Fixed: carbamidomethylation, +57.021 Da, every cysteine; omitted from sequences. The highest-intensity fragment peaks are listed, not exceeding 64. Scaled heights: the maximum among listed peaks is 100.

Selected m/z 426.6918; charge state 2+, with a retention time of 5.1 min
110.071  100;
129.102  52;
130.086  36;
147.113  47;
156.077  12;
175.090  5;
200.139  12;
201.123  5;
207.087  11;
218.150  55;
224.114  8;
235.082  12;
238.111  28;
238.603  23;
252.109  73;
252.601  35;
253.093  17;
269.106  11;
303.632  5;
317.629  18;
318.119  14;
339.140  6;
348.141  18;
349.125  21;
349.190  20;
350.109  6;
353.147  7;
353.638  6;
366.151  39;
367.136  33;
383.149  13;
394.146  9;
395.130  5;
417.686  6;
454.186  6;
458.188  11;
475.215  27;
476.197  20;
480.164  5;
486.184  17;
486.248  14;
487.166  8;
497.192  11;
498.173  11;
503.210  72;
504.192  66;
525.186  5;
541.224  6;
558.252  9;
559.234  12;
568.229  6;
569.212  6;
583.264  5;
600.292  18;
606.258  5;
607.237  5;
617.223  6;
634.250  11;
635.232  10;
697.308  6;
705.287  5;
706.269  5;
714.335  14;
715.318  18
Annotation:
| m/z | ion |
|---|---|
| 147.113 | y1 |
| 218.150 | y2 |
| 349.190 | y3 |
| 486.248 | y4 |
| 600.292 | y5 |
| 715.318 | y6 |
| 253.093 | b2 |
| 367.136 | b3 |
| 504.192 | b4 |
| 252.601 | b4 2+ |
| 635.232 | b5 |
| 318.119 | b5 2+ |
| 706.269 | b6 |
| 353.638 | b6 2+ |
| 129.102 | y1-H2O |
| 130.086 | y1-NH3 |
| 200.139 | y2-H2O |
| 201.123 | y2-NH3 |
| 583.264 | y5-NH3 |
| 235.082 | b2-H2O |
| 349.125 | b3-H2O |
| 350.109 | b3-NH3 |
| 486.184 | b4-H2O |
| 487.166 | b4-NH3 |
| 617.223 | b5-H2O |
| 339.140 | a3 |
| 476.197 | a4 |
| 607.237 | a5 |
| 417.686 | parent-H2O 2+ |
| 224.114 | internal NH-CO |
| 252.109 | internal NH |
| 269.106 | internal HM |
| 383.149 | internal NHM |
| 454.186 | internal NHMA |
| 498.173 | internal N(+0.98)NHM |
| 110.071 | imm(H) |
Best match: HN(+0.98)NHMAK
Assignment confidence: very strong
Alternative assignments: none found
PTMs: deamidation on N2
Formula: C34H53N13O11S
Monoisotopic mass: 851.3708 Da
Mass error: -2.1 ppm
Intensity explained: 67%
Order not fixed by the main ion series: none

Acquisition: In terms of species, the sample is from Homo sapiens. Experimental condition: clinical group: histologically normal; time: adult; material: heart; extract: SDS-PAGE gel protein fractionation; method: gel fractionation, LTQ Orbitrap Elite; fraction: 14. Peptide fragmentation: HCD.